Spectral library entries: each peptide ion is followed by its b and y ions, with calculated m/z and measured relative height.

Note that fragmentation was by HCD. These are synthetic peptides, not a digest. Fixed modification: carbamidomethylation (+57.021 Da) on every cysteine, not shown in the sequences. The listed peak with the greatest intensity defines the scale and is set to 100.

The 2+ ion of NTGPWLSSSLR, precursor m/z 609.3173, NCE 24
(175.12, 4) "y1"
(216.10, 75) "b2"
(273.12, 9) "b3"
(288.20, 2) "y2"
(370.17, 2) "b4"
(375.24, 7) "y3"
(424.73, 3) "y7(2+)"
(462.27, 20) "y4"
(473.26, 77) "y8(2+)"
(501.77, 61) "y9(2+)"
(549.30, 100) "y5"
(552.30, 24) "y10(2+)"
(556.25, 4) "b5"
(662.38, 47) "y6"
(669.34, 7) "b6"
(756.37, 1) "b7"
(848.46, 17) "y7"
(945.52, 68) "y8"
(1002.54, 92) "y9"
(1103.58, 1) "y10"

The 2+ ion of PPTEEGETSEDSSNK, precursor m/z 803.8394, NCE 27
(147.11, 17) "y1"
(261.16, 13) "y2"
(348.19, 10) "y3"
(425.20, 17) "b4"
(435.22, 68) "y4"
(550.25, 10) "y5"
(554.25, 19) "b5"
(706.79, 8) "y13(2+)"
(740.31, 19) "b7"
(755.31, 100) "y14(2+)"
(766.32, 12) "y7"
(841.36, 9) "b8"
(867.37, 16) "y8"
(1053.43, 24) "y10"
(1057.43, 15) "b10"
(1172.46, 54) "b11"
(1182.48, 12) "y11"
(1259.49, 8) "b12"
(1311.52, 12) "y12"
(1346.52, 11) "b13"
(1412.57, 9) "y13"
(1460.57, 12) "b14"
(1509.62, 10) "y14"

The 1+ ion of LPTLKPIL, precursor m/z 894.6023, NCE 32
(211.14, 29) "b2"
(245.19, 3) "y2"
(312.19, 100) "b3"
(342.24, 17) "y3"
(425.28, 35) "b4"
(470.33, 19) "y4"
(553.37, 50) "b5"
(583.42, 2) "y5"
(650.42, 9) "b6"
(763.51, 8) "b7"
(781.52, 5) "y7"

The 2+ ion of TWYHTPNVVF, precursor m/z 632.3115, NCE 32
(166.09, 100) "y1"
(265.15, 20) "y2"
(288.13, 13) "b2"
(450.70, 15) "b7(2+)"
(451.20, 5) "b3"
(500.24, 9) "b8(2+)"
(588.26, 13) "b4"
(689.30, 53) "b5"
(900.40, 61) "b7"
(999.47, 60) "b8"
(1098.54, 10) "b9"

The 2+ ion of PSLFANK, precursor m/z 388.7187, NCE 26
(147.11, 19) "y1"
(185.09, 33) "b2"
(240.13, 2) "y4(2+)"
(261.16, 18) "y2"
(298.18, 12) "b3"
(332.19, 18) "y3"
(445.24, 6) "b4"
(479.26, 32) "y4"
(516.28, 4) "b5"
(592.35, 47) "y5"
(630.32, 2) "b6"
(679.38, 100) "y6"

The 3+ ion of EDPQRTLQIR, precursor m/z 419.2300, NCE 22
(175.12, 3) "y1"
(208.63, 1) "y3(2+)"
(245.08, 6) "b2"
(265.18, 1) "y4(2+)"
(288.20, 6) "y2"
(315.70, 1) "y5(2+)"
(393.75, 24) "y6(2+)"
(416.26, 34) "y3"
(457.78, 14) "y7(2+)"
(506.31, 100) "y8(2+)"
(529.35, 5) "y4"
(563.82, 6) "y9(2+)"
(630.39, 5) "y5"
(727.34, 1) "b6"